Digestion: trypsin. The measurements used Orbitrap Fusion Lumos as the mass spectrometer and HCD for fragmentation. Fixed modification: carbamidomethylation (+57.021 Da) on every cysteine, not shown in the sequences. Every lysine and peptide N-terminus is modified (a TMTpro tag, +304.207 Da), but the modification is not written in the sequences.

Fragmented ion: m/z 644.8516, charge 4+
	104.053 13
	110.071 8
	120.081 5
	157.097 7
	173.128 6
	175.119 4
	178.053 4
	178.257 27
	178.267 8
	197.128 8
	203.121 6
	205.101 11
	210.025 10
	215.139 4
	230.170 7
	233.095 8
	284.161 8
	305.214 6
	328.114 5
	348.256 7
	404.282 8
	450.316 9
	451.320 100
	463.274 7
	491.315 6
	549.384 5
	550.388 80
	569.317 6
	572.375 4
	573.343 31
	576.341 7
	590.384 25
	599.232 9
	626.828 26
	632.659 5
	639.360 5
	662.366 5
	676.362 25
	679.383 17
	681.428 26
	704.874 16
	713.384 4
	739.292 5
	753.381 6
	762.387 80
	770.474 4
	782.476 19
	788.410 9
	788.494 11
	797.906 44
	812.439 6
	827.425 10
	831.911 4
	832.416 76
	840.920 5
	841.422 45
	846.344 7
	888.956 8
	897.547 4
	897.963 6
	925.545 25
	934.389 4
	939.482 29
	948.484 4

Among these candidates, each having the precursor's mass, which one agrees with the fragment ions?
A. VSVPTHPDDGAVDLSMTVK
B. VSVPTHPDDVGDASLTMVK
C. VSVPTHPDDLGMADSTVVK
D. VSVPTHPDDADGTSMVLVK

B

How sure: 0.99
Fragment annotation:
451.320,y1
550.388,y2
762.387,b12 2+
832.416,b14-H2O 2+
841.422,b14 2+
797.906,b13 2+
939.482,b16-H2O 2+
681.428,y3
626.828,b9 2+
925.545,b6
590.384,b3
676.362,b10 2+
782.476,y4
704.874,b11 2+
104.053,Imm-M
205.101,int TM-CO
599.232,int PDDVGD
888.956,b15-H2O 2+
404.282,b1
110.071,Imm-H
197.128,int VP
233.095,int TM
284.161,int SVP
463.274,b6 2+
157.097,int VG
491.315,b2
569.317,b8 2+
305.214,intact tag
753.381,b12-H2O 2+
897.963,b15 2+
328.114,int PDD
948.484,b16 2+
770.474,b5-H2O
897.547,a6
215.139,int LT
572.375,b3-H2O